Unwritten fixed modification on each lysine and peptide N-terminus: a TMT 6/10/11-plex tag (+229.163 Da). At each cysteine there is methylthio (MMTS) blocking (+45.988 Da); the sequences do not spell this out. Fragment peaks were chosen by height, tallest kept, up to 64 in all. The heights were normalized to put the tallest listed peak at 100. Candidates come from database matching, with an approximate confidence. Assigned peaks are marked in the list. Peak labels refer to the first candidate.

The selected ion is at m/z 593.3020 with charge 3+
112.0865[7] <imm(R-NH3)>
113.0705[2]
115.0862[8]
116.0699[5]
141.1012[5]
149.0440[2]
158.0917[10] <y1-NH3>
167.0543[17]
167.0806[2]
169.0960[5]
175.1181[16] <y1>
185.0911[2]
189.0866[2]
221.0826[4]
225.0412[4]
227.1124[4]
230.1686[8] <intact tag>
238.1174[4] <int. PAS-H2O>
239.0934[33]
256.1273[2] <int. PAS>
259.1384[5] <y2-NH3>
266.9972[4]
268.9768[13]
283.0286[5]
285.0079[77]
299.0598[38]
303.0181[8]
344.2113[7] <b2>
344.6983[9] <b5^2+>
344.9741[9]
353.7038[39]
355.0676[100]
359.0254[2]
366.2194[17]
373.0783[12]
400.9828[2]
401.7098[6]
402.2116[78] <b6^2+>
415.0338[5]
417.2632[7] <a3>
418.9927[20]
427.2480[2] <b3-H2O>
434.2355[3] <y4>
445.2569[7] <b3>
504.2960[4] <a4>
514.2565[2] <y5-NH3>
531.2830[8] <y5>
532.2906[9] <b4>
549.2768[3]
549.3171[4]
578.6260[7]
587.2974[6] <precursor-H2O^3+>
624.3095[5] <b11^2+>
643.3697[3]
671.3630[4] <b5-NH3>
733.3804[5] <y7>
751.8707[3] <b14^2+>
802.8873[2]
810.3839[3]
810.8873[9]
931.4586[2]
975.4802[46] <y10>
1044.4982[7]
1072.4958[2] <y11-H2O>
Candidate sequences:
* GGTSRDGGQTTPASTR, probability 0.99
Modified residues: only the fixed ones; Theoretical neutral mass: 1776.8917 Da; Precursor error: -4.3 ppm; Explained intensity: 34%; Observed mass: 1776.884 Da; Order taken from the database: G1-G2, G7-Q9, A13-S14

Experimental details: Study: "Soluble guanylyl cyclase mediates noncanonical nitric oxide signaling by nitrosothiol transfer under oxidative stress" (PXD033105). The study's record names Mus musculus and Rattus norvegicus. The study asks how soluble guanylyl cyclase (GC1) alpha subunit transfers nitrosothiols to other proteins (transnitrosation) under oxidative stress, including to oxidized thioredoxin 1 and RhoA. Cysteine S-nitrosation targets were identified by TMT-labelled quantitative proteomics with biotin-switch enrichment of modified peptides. Protease used: trypsin. The mass spectrometer was Q Exactive HF.